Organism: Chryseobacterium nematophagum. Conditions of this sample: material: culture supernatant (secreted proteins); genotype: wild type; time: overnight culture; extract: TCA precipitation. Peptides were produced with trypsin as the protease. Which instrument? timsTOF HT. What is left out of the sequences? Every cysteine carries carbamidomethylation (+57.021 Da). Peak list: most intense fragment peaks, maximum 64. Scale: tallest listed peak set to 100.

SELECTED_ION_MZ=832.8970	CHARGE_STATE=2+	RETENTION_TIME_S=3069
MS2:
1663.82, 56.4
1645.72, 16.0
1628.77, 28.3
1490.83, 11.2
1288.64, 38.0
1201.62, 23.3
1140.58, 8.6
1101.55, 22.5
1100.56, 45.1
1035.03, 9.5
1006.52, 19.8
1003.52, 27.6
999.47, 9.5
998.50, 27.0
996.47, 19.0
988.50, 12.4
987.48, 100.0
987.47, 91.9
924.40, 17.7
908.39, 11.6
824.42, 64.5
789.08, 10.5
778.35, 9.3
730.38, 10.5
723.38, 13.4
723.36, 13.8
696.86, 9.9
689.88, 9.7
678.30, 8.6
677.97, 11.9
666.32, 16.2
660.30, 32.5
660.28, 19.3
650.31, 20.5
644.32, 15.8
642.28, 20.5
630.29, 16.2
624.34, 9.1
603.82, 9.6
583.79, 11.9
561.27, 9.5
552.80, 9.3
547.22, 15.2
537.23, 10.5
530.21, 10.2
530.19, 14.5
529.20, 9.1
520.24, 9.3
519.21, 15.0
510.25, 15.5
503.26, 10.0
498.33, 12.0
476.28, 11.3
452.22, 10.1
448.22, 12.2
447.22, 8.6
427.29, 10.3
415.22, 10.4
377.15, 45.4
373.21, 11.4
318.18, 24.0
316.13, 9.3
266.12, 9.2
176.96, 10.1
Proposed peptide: DNFSTIYTYLENGK, 99%
Mods: none
Formula: C75H109N17O26
Precursor error: +3.9 ppm
Intensity explained: 38%
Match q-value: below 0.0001
Precursor neutral mass: 1663.779 Da
Fragment matches: 318.18 y3; 377.15 b3; 447.22 y4; 520.24 int YLEN; 547.22 b5-18; 650.31 a6; 660.30 b6-18; 678.30 b6; 723.36 y6; 824.42 y7; 924.40 b8-18; 987.48 y8; 1100.56 y9; 1201.62 y10; 1288.64 y11